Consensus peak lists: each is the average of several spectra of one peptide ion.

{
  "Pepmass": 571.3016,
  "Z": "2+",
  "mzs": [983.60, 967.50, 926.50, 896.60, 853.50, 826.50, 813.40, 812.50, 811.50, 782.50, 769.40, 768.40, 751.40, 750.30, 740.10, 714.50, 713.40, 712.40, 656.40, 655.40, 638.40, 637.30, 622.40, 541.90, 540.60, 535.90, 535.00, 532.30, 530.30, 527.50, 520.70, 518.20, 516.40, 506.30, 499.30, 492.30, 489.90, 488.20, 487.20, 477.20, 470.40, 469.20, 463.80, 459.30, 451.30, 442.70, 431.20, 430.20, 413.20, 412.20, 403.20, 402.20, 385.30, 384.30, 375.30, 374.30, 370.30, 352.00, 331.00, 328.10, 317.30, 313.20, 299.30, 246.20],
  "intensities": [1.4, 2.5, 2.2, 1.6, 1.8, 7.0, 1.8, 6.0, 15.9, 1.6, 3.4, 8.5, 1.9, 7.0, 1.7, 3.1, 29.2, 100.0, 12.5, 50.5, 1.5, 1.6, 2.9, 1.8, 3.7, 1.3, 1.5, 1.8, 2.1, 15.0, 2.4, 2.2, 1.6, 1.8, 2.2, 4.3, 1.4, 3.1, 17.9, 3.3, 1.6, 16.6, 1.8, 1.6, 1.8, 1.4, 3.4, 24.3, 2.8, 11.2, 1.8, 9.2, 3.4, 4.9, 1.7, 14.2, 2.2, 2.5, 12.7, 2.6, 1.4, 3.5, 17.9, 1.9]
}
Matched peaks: 374.30 -> y4; 655.40 -> y7; 712.40 -> y8; 811.50 -> y9; 926.50 -> y10; 492.30 -> y11^2; 520.70 -> y12^2; 331.00 -> b4; 430.20 -> b5; 487.20 -> b6; 768.40 -> b9; 967.50 -> b12; 299.30 -> y3-18; 313.20 -> b4-18; 412.20 -> b5-18; 750.30 -> b9-18; 402.20 -> a5; 469.20 -> b6-18 or y5-18; 375.30 -> y4 isotope; 431.20 -> b5 isotope; 488.20 -> b6 isotope; 656.40 -> y7 isotope; 713.40 -> y8 isotope; 751.40 -> b9-18 isotope; 769.40 -> b9 isotope; 812.50 -> y9 isotope
First choice: TGGDVGPALGAAR
Confidence in the match: 0.99
Mods: none; Theoretical neutral mass: 1140.5887 Da; Bond coverage: 8 of 12; Species: Escherichia coli

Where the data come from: The analysed material came from Escherichia coli. The method of fragmentation was CID. Fragment m/z values are accurate only to about 0.5.